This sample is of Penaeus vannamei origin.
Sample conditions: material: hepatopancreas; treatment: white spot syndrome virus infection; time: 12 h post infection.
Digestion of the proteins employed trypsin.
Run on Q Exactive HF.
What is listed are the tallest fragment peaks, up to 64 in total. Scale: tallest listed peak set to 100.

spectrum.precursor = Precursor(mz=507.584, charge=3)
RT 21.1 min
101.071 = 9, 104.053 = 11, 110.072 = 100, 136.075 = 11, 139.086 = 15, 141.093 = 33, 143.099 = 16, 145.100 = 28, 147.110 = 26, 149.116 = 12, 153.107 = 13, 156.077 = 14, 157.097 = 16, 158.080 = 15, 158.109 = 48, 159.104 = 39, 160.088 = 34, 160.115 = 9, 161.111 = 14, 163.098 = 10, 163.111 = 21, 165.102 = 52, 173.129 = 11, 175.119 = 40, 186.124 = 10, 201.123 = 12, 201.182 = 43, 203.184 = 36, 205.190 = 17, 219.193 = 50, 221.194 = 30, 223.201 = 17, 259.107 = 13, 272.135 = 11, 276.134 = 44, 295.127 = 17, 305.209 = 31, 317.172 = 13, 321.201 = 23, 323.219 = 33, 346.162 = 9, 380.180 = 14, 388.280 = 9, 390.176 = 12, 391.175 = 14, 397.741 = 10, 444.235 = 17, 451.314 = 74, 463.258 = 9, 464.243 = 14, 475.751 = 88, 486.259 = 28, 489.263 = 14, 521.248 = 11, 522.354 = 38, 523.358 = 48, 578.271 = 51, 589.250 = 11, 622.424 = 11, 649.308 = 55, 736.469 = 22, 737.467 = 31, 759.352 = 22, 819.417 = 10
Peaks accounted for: 175.119 is y_1 +R; 521.248 is y_4 +SC(+57.02)V; 578.271 is y_5 +G; 649.308 is y_6 +A; 819.417 is y_8 +GL; 346.162 is b_3 +AHH; 589.250 is b_5 +QD; 295.127 is b_5^2; 759.352 is b_7 +LG; 380.180 is b_7^2; 101.071 is immonium Q; 110.072 is immonium H
Shortlist:
#1 AHHQDLGLAGSC(+57.02)VR [99%]
Modifications: carbamidomethylation on C12 | Elemental formula: C62H101N23O20S | Monoisotopic mass: 1519.7314 Da | Backbone bonds with an ion: 8 of 13 | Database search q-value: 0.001 | Organism: Penaeus vannamei | Residues whose order the peaks leave open: A1-H3, Q4-D5, S11-V13